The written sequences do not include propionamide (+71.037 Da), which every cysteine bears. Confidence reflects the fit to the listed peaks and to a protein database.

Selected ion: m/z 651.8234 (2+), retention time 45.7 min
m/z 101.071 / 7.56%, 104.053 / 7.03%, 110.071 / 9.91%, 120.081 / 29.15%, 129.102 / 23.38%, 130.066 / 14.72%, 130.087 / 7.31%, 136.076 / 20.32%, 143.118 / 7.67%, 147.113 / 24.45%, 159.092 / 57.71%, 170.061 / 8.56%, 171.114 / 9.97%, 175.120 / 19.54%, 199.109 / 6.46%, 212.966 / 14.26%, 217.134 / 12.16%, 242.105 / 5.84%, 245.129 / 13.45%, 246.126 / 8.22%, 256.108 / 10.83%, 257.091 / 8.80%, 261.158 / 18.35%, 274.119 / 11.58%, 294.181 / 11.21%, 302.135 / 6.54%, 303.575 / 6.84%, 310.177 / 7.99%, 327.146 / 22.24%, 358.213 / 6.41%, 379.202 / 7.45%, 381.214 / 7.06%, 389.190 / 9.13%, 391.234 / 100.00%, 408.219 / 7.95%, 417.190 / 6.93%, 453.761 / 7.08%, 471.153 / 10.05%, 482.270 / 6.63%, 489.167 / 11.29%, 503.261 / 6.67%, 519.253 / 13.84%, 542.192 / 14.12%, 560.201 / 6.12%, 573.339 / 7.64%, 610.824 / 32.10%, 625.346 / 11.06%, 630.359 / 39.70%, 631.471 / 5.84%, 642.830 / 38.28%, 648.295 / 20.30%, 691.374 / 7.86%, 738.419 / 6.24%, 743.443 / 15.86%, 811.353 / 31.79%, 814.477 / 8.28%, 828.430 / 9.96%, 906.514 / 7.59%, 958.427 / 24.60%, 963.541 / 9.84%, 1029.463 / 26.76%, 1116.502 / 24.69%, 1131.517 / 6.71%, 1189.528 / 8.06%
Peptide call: (pyro)-QM(ox)TEALGPSTIR [probable, 90%]
Molecular formula: C54H91N15O20S
Calculated mass: 1301.6286 Da
Error: +2.8 ppm
Explained intensity: 15%
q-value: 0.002
Peak labels:
| m/z | ion |
|---|---|
| 630.359 | y6 |
| 175.120 | y1 |
| 743.443 | y7 |
| 542.192 | b5-H2O |
| 489.167 | b4 |
| 471.153 | b4-H2O |
| 814.477 | y8 |
| 573.339 | y5 |
| 101.071 | Q immonium |
| 104.053 | M immonium |
| 560.201 | b5 |
Further peaks fit a co-eluting peptide: WSAFYEEQSR/2 at m/z 651.79, with b2 274.119, y4 519.253, y5 648.295, y7 958.427, y8 1029.463, y9 1116.502

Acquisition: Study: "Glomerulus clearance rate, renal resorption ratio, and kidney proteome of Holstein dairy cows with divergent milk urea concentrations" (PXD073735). Sample organism: Bos taurus. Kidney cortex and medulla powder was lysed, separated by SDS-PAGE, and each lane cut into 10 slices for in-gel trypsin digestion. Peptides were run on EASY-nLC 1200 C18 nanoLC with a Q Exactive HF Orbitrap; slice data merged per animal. Sample details: strain: German Holstein; material: kidney cortex and medulla; medium: total mixed ration, 15% crude protein. The proteins had been digested by trypsin. Source instrument: Q Exactive HF.